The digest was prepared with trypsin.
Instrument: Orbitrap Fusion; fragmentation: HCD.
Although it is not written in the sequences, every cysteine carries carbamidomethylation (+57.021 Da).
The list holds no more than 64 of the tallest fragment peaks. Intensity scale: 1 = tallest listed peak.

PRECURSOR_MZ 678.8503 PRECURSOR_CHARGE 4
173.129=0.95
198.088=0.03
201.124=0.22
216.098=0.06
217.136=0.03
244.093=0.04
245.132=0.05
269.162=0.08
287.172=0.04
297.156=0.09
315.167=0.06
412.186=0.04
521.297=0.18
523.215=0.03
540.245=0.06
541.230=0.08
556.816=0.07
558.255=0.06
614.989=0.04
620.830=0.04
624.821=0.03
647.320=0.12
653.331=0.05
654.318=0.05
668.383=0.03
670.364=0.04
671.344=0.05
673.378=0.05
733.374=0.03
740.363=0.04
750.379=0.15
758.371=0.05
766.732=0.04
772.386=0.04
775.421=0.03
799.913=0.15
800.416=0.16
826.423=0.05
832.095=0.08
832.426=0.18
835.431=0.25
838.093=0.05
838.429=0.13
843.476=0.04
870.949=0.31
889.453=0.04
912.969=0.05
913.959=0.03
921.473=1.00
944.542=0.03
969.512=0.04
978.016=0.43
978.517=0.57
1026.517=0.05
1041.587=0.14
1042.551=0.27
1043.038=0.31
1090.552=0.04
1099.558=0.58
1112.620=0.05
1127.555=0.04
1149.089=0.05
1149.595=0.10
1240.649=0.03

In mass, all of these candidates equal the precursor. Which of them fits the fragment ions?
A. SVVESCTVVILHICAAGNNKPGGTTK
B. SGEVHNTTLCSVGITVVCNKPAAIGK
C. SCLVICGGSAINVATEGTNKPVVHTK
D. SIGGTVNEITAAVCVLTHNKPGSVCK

SIGGTVNEITAAVCVLTHNKPGSVCK, candidate D.

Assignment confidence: high, 99%
Matched peaks: 647.32 y6; 775.42 y7; 889.45 y8; 297.16 y8^3; 1026.52 y9; 1127.56 y10; 1240.65 y11; 620.83 y11^2; 670.36 y12^2; 750.38 y13^2; 799.91 y14^2; 835.43 y15^2; 870.95 y16^2; 921.47 y17^2; 978.02 y18^2; 1099.56 y20^2; 733.37 y20^3; 1149.09 y21^2; 838.09 y24^3; 201.12 b2; 315.17 b4; 758.37 b8; 826.42 y15-H2O^2; 1090.55 y20-H2O^2; 740.36 b8-H2O; 173.13 a2; 287.17 a4; 198.09 internal GGT-H2O; 216.10 internal GGT; 244.09 internal NE; 800.42 y14^2 13C; 838.43 y24^3 13C; 978.52 y18^2 13C; 1149.60 y21^2 13C